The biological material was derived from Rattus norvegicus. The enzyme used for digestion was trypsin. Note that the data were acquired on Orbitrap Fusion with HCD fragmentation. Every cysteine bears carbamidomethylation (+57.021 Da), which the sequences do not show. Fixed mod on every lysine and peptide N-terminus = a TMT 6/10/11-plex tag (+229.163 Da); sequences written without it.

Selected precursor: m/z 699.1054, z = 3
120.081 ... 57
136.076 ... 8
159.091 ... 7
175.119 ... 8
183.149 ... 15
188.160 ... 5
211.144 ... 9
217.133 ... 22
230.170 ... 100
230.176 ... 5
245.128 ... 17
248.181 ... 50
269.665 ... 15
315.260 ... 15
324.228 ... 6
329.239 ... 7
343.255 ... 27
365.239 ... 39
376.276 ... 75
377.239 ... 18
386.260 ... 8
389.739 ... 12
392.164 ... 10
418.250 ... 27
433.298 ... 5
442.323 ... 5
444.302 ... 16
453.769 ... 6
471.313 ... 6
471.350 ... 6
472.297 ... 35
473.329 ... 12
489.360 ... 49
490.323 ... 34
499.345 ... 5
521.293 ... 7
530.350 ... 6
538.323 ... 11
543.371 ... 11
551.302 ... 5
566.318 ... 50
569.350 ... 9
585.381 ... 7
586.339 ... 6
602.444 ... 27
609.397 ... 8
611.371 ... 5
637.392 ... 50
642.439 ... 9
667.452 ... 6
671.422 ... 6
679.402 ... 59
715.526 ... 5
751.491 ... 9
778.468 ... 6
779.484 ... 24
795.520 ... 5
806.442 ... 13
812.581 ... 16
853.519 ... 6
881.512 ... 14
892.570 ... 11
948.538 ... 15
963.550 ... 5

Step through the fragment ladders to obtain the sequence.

Given a precursor m/z of 699.1054 and a charge of 3+, the neutral mass equals 2094.294 Da.

y series, read from the C-terminus, beginning at water plus a proton (19.018):
y1 376.276: +357.258 = K(+229.16)
y2 489.360: +113.084 = L/I
y3 602.444: +113.084 = L/I
y4 715.526: +113.082 = L/I
y5 812.581: +97.055 = P
Remaining mass between the last y ion and MH+: 1282.72 = a gap (residues unknown)

b series from the N-terminal end, starting value H+ (1.007):
b1 343.255: +342.248 = L/I with the terminal +229.16
b2 472.297: +129.042 = E
b3 569.350: +97.053 = P
b5 779.484: +210.134 = a gap that fits L/I + P (order open)
b6 892.570: +113.086 = L/I

Given the precursor mass, the b ion at 892.570 and the y ion at 812.581 break bonds that are 391.16 apart: a gap (residues unknown)

That gives LEP(210.134 Da)L(391.16 Da)PLLLK; these steps do not settle the rest. I and L are not distinguished.

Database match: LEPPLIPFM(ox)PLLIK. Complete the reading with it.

210.134 = PL (calculated 210.137)
391.16 = PFM(ox) (calculated 391.157)
Whole peptide: calculated 2094.293 Da, measured 2094.294.

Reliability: secure
Peaks accounted for:
ion	m/z
Imm-F	120.081
intact tag	230.170
a1	315.260
int(PLI)	324.228
b1	343.255
y1	376.276
int(PFM(ox))	392.164
a2	444.302
y2-H2O	471.350
b2	472.297
y2	489.360
b3	569.350
y3	602.444
y4	715.526
a5	751.491
b5	779.484
y5	812.581
b6	892.570